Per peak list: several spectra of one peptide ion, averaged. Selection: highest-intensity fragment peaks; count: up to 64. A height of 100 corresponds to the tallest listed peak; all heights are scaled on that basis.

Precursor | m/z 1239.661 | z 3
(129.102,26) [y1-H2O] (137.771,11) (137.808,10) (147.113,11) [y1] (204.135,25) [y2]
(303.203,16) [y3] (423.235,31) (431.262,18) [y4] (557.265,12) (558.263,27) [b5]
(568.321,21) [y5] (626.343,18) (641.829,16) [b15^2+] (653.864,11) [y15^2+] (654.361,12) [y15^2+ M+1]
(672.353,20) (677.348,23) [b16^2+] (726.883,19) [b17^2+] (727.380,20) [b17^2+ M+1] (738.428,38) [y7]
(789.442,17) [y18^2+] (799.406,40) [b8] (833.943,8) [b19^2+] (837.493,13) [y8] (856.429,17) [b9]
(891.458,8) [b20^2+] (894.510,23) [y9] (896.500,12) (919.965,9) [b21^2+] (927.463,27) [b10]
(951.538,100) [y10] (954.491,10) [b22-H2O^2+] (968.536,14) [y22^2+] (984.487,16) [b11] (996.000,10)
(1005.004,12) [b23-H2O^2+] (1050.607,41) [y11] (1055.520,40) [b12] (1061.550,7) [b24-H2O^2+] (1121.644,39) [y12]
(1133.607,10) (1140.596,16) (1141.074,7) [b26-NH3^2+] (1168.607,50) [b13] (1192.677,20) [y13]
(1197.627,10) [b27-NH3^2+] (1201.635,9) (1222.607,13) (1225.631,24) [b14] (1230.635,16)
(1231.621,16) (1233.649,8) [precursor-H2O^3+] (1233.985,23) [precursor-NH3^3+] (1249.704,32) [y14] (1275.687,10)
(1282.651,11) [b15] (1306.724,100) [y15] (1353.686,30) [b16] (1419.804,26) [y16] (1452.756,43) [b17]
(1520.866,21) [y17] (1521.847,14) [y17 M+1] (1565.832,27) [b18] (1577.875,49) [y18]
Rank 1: DRNTAIGAGAGALGGAVLTDGSTLGTLGGAAVGGVIGHQVGK
Est. probability: 99%
Monoisotopic mass: 3715.9605 Da
Backbone bonds with an ion: 32 of 41
Taxon: Escherichia coli
Residues whose order the peaks leave open: D1-A5, I6-A8, S22-L24, I36-G37

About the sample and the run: Biological source: Escherichia coli. Spectra were acquired by HCD fragmentation.